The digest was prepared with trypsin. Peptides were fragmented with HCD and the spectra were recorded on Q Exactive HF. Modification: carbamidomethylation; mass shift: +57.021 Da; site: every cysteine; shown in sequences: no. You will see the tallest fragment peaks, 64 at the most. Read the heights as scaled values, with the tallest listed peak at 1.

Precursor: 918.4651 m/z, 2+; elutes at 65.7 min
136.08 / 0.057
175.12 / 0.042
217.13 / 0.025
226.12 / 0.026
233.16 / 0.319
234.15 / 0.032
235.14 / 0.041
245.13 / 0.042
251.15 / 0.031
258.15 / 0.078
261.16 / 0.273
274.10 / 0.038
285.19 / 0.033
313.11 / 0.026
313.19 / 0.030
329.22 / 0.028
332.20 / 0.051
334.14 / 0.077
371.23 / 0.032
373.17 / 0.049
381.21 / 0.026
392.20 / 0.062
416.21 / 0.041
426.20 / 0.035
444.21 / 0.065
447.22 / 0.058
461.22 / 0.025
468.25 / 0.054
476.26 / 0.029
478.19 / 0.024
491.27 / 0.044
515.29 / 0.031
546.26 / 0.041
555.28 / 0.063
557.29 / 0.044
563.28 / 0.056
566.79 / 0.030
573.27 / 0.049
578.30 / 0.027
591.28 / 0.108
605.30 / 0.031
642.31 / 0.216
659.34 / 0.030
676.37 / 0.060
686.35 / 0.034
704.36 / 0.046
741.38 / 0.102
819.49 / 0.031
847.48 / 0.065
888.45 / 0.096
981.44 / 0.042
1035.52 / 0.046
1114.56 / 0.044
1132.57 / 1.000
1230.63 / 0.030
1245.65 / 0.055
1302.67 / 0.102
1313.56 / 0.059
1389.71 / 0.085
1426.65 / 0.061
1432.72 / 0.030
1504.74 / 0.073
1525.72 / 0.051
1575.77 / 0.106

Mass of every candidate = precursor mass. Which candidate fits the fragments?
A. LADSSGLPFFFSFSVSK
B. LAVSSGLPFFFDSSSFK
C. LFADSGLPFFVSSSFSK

Candidate C: LFADSGLPFFVSSSFSK. Matched ions (b and y): 4 for A, 5 for B and 20 for C.

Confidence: very strong, 99%
Fragment annotation: 234.15: y2 | 381.21: y3 | 468.25: y4 | 555.28: y5 | 642.31: y6 | 741.38: y7 | 888.45: y8 | 1035.52: y9 | 1132.57: y10 | 566.79: y10++ | 1245.65: y11 | 1302.67: y12 | 1389.71: y13 | 1504.74: y14 | 1575.77: y15 | 261.16: b2 | 332.20: b3 | 447.22: b4 | 591.28: b6 | 704.36: b7 | 1114.56: y10-H2O | 573.27: b6-H2O | 686.35: b7-H2O | 233.16: a2 | 563.28: a6 | 676.37: a7 | 217.13: PF-CO internal | 245.13: PF internal | 258.15: SGL internal | 274.10: ADS internal | 334.14: FAD internal | 373.17: DSGL internal | 392.20: PFF internal | 491.27: PFFV internal | 578.30: PFFVS internal